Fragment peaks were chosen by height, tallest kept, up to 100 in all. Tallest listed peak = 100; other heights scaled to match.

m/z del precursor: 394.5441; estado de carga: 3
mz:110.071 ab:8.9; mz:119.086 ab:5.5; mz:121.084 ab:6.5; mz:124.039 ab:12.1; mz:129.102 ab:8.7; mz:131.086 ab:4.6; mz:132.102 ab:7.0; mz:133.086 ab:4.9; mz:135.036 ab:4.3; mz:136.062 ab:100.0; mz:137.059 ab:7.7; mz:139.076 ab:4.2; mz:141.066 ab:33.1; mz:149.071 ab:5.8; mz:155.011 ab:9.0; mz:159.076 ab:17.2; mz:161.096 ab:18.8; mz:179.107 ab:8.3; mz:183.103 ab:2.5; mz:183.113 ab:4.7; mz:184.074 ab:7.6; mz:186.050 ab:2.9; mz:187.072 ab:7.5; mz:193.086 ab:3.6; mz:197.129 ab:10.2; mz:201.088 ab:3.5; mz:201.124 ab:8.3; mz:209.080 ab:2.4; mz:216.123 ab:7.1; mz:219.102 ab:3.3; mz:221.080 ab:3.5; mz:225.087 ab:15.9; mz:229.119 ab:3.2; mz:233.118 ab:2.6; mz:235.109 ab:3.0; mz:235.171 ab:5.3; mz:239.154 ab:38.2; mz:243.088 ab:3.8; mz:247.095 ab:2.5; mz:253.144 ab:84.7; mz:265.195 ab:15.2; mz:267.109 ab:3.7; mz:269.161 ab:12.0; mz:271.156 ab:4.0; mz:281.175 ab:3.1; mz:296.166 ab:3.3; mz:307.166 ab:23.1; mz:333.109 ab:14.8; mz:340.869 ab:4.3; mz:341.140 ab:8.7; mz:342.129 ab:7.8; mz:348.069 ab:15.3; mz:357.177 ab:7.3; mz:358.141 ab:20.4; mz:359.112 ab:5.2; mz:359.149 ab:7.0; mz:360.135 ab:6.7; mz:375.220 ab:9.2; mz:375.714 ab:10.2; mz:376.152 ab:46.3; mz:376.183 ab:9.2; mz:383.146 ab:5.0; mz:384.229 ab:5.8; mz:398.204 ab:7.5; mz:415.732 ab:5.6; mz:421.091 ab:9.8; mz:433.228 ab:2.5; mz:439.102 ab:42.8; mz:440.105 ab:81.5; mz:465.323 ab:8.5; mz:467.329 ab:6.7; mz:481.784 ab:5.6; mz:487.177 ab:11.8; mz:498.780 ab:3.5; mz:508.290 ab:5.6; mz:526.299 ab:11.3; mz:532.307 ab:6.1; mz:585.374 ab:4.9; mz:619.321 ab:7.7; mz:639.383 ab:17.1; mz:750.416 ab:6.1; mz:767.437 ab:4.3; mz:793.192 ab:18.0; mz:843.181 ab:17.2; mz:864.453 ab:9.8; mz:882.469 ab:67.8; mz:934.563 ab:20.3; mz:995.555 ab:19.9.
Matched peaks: y1 = 132.102 | y2 = 269.161 | y3 = 398.204 | y4 = 526.299 | y5 = 639.383 | y6 = 767.437 | y7 = 882.469 | y8 = 995.555 | b2 = 187.072 | y4-H2O = 508.290 | y6-NH3 = 750.416 | y6-H2O++ = 375.220 | y6-NH3++ = 375.714 | y7-H2O = 864.453 | y7-NH3++ = 433.228 | a2 = 159.076 | LDQ internal = 357.177 | Imm-H = 110.071
First choice: GELDQLKEHL - 0.99
PTMs: none; Cleavages seen: 8 of 9; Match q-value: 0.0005; Precursor neutral mass: 1180.610 Da

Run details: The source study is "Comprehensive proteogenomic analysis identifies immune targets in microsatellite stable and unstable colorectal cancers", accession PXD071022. Material from Homo sapiens was analysed. Sample conditions: material: primary tumor tissue (colon); clinical group: colorectal adenocarcinoma; extract: HLA class I peptides (W6/32 immunoprecipitation). No protease was used to prepare these peptides. These spectra were measured on Orbitrap Ascend.